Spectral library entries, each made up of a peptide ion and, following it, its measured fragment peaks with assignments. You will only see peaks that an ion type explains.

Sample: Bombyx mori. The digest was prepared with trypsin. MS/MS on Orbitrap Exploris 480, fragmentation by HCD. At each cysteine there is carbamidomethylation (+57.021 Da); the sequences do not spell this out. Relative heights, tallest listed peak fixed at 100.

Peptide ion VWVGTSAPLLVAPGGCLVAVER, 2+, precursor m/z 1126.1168
159.077	3	GT internal
159.093	13	imm(W)
175.120	13	y1
183.150	6	PL-CO internal
211.145	9	PL internal
226.120	3	APG internal
258.159	7	a2
268.167	3	VAP internal
286.156	24	b2
304.164	3	y2
324.229	6	PLL internal
343.178	3	WVG internal
385.221	3	b3
423.299	5	PLLV internal
444.227	5	WVGT internal
474.272	5	y4
494.337	4	PLLVA internal
525.286	5	b5-H2O
543.297	3	b5
584.287	7	PGGCLV internal
612.314	4	b6-H2O
673.369	3	a7
683.356	8	b7-H2O
701.367	6	b7
960.496	4	y9
1057.550	62	y10
1128.587	58	y11
1227.658	31	y12
1340.742	14	y13
1550.877	100	y15
1621.923	12	y16
1708.947	12	y17
1809.997	3	y18
1867.025	8	y19
1966.087	3	y20
How sure: 0.99

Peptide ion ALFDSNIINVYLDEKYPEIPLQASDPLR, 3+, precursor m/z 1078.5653
227.103	11	PE internal
228.135	9	NI internal
263.104	11	FD internal
315.168	6	SNI internal
317.110	5	DSN internal
327.204	7	INV internal
332.202	5	b3
340.189	6	PEI internal
350.136	7	FDS internal
377.184	7	NVY internal
385.257	76	y3
430.194	7	DSNI internal
447.225	6	b4
464.177	6	FDSN internal
498.779	7	y9^2
521.223	5	YLDE internal
587.321	6	y5
630.288	5	b6-H2O
631.273	7	b6-NH3
648.303	9	b6
658.355	9	y6
744.361	8	b7-NH3
761.385	15	b7
786.412	9	y7
996.551	79	y9
1074.063	6	y18^2
1087.581	6	b10
1109.640	10	y10
1180.615	11	y20^2
1237.155	15	y21^2
1335.731	100	y12
1350.714	5	y23^2
1394.237	5	y24^2
1394.734	9	y24^2+i
1451.751	8	y25^2
1498.795	34	y13
1525.283	6	y26^2
1626.886	8	y14
1755.939	7	y15
1870.969	9	y16
1984.045	5	y17
How sure: 0.99

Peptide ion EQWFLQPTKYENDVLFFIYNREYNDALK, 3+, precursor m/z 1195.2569
258.109	100	b2
260.197	35	y2
261.161	12	FL internal
306.161	24	WF-CO internal
327.205	24	PTK internal
331.235	41	y3
334.156	31	WF internal
426.178	71	b3-H2O
444.189	69	b3
446.263	11	y4
447.242	14	WFL internal
563.262	13	a4
573.245	36	b4-H2O
591.257	38	b4
676.347	10	a5
686.333	16	b5-H2O
704.344	28	b5
723.370	9	y6
832.401	20	b6
840.391	12	b13^2
1122.557	10	y9
1189.585	15	parent-NH3^3
1285.624	24	y10
1286.622	25	y10+i
1368.185	18	y22-NH3^2
1376.701	35	y22^2
1398.706	17	y11
1399.700	18	y11+i
1432.215	22	y23-NH3^2
1432.713	55	y23-NH3^2+i
1545.775	22	y12
1546.771	31	y12+i
1805.932	13	y14
1806.925	20	y14+i
How sure: 0.99

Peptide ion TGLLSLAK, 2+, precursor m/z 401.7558
86.097	100	imm(L/I)
129.102	13	y1-H2O
130.086	7	y1-NH3
131.082	23	a2
141.066	2	b2-H2O
143.118	8	GL-CO internal
147.113	19	y1
157.134	3	LA-CO internal
159.077	31	b2
171.113	4	GL internal
185.128	1	LA internal
199.181	7	LL-CO internal
200.140	4	y2-H2O
201.124	9	y2-NH3
218.150	27	y2
227.174	3	LL internal
244.166	2	a3
254.150	4	b3-H2O
272.161	14	b3
284.197	2	GLL internal
314.208	9	y3-NH3
331.234	12	y3
357.250	1	a4
367.237	2	b4-H2O
371.230	4	GLLS internal
385.247	5	b4
418.267	33	y4
454.268	1	b5-H2O
513.340	2	y5-H2O
531.352	40	y5
644.435	19	y6
701.458	30	y7
How sure: 0.99